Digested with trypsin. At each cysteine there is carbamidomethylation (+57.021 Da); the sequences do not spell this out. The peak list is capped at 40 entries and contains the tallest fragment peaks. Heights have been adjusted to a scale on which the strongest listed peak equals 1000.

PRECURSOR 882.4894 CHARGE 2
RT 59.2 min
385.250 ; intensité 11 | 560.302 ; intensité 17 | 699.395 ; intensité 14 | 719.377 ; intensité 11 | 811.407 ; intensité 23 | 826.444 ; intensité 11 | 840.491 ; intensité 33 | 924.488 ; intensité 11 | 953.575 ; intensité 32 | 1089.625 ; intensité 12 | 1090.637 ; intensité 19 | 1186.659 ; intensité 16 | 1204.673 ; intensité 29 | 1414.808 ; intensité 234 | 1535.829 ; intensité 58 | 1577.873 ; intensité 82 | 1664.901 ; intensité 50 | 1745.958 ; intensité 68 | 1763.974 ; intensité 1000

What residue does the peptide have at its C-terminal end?
Residue: leucine or isoleucine (L/I).

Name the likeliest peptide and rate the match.
VSYPINHIENIVRPI, 0.99

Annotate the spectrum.
385.250 y3; 840.491 y7; 953.575 y8; 1090.637 y9; 1204.673 y10; 1414.808 y12; 1577.873 y13; 1664.901 y14; 560.302 b5; 811.407 b7; 924.488 b8; 1535.829 b13; 1186.659 y10-H2O; 699.395 y12-NH3++; 1763.974 precursor

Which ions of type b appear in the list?
b5, b7, b8 and b13.

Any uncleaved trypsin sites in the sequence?
Zero missed sites.

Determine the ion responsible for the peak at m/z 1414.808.
The peak at m/z 1414.808 is y12: the last 12 residues (PINHIENIVRPI), charge 1+.